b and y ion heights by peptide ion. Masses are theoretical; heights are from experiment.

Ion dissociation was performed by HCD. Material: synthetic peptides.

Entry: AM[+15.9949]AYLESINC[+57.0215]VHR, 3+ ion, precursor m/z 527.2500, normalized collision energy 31
175.119 100 y1
219.080 28 b2
290.117 26 b3
312.178 61 y2
399.706 4 y6^2
411.246 15 y3
566.264 3 b5
782.339 11 b7
895.423 12 b8
1014.479 4 y8

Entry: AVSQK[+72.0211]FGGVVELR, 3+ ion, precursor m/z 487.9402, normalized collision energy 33
171.113 50 b2
175.119 88 y1
258.145 25 b3
288.203 61 y2
417.246 38 y3
516.314 84 y4
586.320 22 b5
615.382 20 y5
672.404 32 y6
729.425 100 y7
876.494 54 y8
1076.610 24 y9

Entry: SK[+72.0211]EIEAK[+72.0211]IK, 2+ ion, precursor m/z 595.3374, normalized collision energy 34
147.113 19 y1
260.197 14 y2
288.155 62 b2
330.166 7 b5^2
417.198 43 b3
460.313 18 y3
530.282 3 b4
531.350 31 y4
551.821 4 y8^2
660.393 43 y5
773.477 51 y6
902.519 100 y7
930.478 61 b7

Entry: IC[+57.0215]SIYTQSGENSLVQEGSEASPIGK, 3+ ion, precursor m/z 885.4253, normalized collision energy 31
147.113 7 y1
204.134 42 y2
251.155 1 y5^2
274.122 44 b2
317.218 6 y3
361.154 18 b3
414.271 100 y4
474.238 14 b4
501.303 41 y5
551.772 4 y11^2
572.340 22 y6
601.307 6 y12^2
637.301 16 b5
701.383 12 y7
738.349 2 b6
758.386 1 y15^2
788.415 13 y8
845.436 44 y9
866.408 5 b7
953.440 3 b8
974.479 43 y10
1009.487 1 y20^2
1010.461 6 b9
1102.537 32 y11
1201.606 23 y12
1253.547 6 b11
1340.579 6 b12
1401.722 4 y14
1453.663 2 b13
1680.790 1 b15

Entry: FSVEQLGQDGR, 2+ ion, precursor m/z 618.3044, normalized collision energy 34
175.119 78 y1
232.140 40 y2
235.108 19 b2
347.167 10 y3
532.247 100 y5
645.331 53 y6
773.390 39 y7
902.433 60 y8
1001.501 29 y9
1088.533 16 y10

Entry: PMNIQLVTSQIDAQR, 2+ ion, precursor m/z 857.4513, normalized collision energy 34
175.119 32 y1
229.101 30 b2
303.178 5 y2
343.143 100 b3
374.215 43 y3
456.228 25 b4
489.242 9 y4
584.286 19 b5
602.326 7 y5
697.370 7 b6
730.384 8 y6
796.439 3 b7
817.416 26 y7
918.464 71 y8
1017.532 71 y9
1130.616 69 y10
1258.675 60 y11
1371.759 17 y12
1485.802 20 y13
1616.842 3 y14

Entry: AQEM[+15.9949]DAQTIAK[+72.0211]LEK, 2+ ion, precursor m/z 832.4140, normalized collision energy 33
147.113 47 y1
200.103 75 b2
276.155 24 y2
329.146 56 b3
389.239 51 y3
589.356 51 y4
660.393 100 y5
773.477 33 y6
874.524 73 y7
1002.583 43 y8
1073.620 42 y9
1188.647 52 y10
1335.682 16 y11
1464.725 21 y12

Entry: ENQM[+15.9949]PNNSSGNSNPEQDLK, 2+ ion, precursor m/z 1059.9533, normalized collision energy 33
147.113 10 y1
244.093 9 b2
503.282 21 y4
1044.496 100 y9
1101.517 39 y10